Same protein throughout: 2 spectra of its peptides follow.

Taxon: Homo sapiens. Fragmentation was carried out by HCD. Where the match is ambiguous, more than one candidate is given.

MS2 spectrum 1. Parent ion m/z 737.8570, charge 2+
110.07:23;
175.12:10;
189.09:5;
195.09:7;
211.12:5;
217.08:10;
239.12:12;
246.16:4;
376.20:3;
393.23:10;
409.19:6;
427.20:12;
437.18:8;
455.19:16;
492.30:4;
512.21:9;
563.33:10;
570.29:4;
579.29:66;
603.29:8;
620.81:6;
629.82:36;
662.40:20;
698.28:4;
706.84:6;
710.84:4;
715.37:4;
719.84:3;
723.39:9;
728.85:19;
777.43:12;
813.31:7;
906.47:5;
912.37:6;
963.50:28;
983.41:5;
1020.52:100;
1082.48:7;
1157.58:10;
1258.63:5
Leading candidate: SETHGGEDVAVFAR - 99%
Peak identities:
175.12 y1+
246.16 y2+
393.23 y3+
492.30 y4+
563.33 y5+
662.40 y6+
777.43 y7+
906.47 y8+
963.50 y9+
1020.52 y10+
1157.58 y11+
579.29 y11++
1258.63 y12+
629.82 y12++
217.08 b2+
455.19 b4+
512.21 b5+
698.28 b7+
813.31 b8+
912.37 b9+
983.41 b10+
1082.48 b11+
376.20 y3-NH3+
570.29 y11-H2O++
620.81 y12-H2O++
437.18 b4-H2O+
189.09 a2+
427.20 a4+
728.85 p-H2O++
195.09 internal HG
211.12 internal TH-CO
239.12 internal TH
110.07 Imm-H

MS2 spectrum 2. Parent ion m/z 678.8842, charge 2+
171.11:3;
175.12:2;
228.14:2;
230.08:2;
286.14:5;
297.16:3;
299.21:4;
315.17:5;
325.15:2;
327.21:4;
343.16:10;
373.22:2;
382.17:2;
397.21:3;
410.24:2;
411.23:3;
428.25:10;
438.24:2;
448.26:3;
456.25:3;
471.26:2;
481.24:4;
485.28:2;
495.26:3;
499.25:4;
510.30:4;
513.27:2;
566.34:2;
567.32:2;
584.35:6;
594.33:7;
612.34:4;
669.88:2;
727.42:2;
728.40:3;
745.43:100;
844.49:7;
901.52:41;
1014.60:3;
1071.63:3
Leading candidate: LGDGLGVPTVTATR - 99%
Peak identities:
175.12 y1+
448.26 y4+
745.43 y7+
373.22 y7++
844.49 y8+
901.52 y9+
1014.60 y10+
1071.63 y11+
171.11 b2+
286.14 b3+
343.16 b4+
456.25 b5+
513.27 b6+
612.34 b7+
727.42 y7-H2O+
728.40 y7-NH3+
325.15 b4-H2O+
438.24 b5-H2O+
495.26 b6-H2O+
594.33 b7-H2O+
315.17 a4+
428.25 a5+
485.28 a6+
584.35 a7+
669.88 p-H2O++
228.14 internal GLG
230.08 internal GDG
327.21 internal GLGV

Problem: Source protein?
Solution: Intestinal-type alkaline phosphatase (ALPI, P09923).

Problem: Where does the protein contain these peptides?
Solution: LGDGLGVPTVTATR (59-72), SETHGGEDVAVFAR (448-461).

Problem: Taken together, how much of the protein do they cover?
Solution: 5% of the sequence (28 out of 528 residues).